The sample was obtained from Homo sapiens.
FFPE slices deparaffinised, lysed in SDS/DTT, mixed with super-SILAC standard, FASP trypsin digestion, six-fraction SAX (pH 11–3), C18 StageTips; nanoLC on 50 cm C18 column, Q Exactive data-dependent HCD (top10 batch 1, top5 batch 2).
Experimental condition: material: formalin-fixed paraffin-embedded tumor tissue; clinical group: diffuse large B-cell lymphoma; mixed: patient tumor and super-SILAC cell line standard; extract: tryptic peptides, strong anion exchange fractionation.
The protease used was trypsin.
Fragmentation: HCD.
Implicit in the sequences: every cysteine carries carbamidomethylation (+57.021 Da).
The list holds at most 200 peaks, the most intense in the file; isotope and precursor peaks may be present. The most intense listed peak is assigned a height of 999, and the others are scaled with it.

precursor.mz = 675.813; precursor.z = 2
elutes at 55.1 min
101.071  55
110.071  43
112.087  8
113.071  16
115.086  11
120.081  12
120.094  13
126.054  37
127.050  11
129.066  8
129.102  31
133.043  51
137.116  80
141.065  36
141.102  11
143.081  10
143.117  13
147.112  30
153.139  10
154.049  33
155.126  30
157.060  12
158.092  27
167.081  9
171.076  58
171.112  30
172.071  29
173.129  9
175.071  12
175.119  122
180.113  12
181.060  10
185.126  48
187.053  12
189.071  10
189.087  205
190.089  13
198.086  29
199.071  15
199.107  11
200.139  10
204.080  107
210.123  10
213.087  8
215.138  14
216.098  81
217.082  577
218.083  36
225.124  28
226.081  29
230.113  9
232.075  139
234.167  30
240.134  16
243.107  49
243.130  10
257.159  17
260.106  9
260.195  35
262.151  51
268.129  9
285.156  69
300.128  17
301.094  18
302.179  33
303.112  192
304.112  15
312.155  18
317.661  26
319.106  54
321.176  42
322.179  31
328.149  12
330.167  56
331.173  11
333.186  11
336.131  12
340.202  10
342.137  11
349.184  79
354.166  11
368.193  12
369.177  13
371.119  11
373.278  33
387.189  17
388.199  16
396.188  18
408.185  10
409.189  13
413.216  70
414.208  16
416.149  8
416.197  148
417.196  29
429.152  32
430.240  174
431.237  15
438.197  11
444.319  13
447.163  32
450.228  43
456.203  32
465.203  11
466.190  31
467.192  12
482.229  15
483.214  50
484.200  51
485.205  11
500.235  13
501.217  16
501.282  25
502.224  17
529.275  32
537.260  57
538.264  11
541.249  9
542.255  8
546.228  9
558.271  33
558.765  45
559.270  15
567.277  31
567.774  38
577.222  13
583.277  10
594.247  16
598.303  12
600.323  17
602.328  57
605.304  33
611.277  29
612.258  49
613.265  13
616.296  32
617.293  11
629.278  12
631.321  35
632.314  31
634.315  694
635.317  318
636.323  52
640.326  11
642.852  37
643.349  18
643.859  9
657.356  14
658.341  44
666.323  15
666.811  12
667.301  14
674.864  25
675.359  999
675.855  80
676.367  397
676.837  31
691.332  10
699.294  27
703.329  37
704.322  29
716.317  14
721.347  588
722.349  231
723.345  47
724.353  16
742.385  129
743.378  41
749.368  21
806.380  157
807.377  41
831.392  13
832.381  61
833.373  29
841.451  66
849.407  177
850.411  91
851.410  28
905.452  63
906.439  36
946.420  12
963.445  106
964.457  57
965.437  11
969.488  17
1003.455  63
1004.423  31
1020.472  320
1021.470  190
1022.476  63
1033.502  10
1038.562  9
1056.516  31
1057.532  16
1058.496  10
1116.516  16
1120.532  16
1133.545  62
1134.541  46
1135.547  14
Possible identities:
#1 SELGNQSPSTSSR at M+1 (confidence 90%)
Calculated mass: 1348.6219 Da
Share of listed intensity explained: 53%
Backbone bonds with an ion: 11 of 12
Protein: Torsin-1A-interacting protein 1 (TOR1AIP1, Q5JTV8)
Protein's organism: Homo sapiens
Observed mass: 1349.611 Da (M+1 peak)
Assigned peaks: Imm-Q at 101.07, Imm-R-NH3 at 112.09, internal LG-CO at 143.12, internal SS-H2O at 157.06, y1-NH3 at 158.09, internal LG at 171.11, internal GN at 172.07, internal SS at 175.07, y1 at 175.12, a2 at 189.09, a2 13C at 190.09, internal QS-H2O at 198.09, b2-H2O at 199.07, internal QS at 216.10, b2 at 217.08, b2 13C at 218.08, internal NQ at 243.11, y2 at 262.15, internal LGN at 285.16, internal GNQ at 300.13, b3-H2O at 312.16, y6++ at 317.66, b3 at 330.17, y3-H2O at 331.17, y3 at 349.18, b4-H2O at 369.18, b4 at 387.19, internal LGNQ at 413.22, y8-H2O++ at 416.20, y4 at 450.23, y9++ at 482.23, b5-H2O at 483.21, b5-NH3 at 484.20, b5-NH3 13C at 485.21, y10-NH3++ at 502.22, y5 at 537.26, y5 13C at 538.26, y11-H2O++ at 558.27, y11-NH3++ at 558.77, y11-NH3++ 13C at 559.27, y11++ at 567.28, y11++ 13C at 567.77, b6-H2O at 611.28, b6-NH3 at 612.26, b6-NH3 13C at 613.27, y6-H2O at 616.30, y6 at 634.32, y6 13C at 635.32, y6 13C2 at 636.32, prec-NH3++ at 666.81, b7-NH3 at 699.29, y7-H2O at 703.33, y7-NH3 at 704.32, b7 at 716.32, y7 at 721.35, y7 13C at 722.35, y8-H2O at 831.39, y8-NH3 at 832.38, y8 at 849.41, y8 13C at 850.41, y8 13C2 at 851.41, y9-NH3 at 946.42, y9 at 963.45, y10-NH3 at 1003.46, y10 at 1020.47, y10 13C at 1021.47, y10 13C2 at 1022.48, y11-NH3 at 1116.52, y11 at 1133.55, y11 13C at 1134.54, y11 13C2 at 1135.55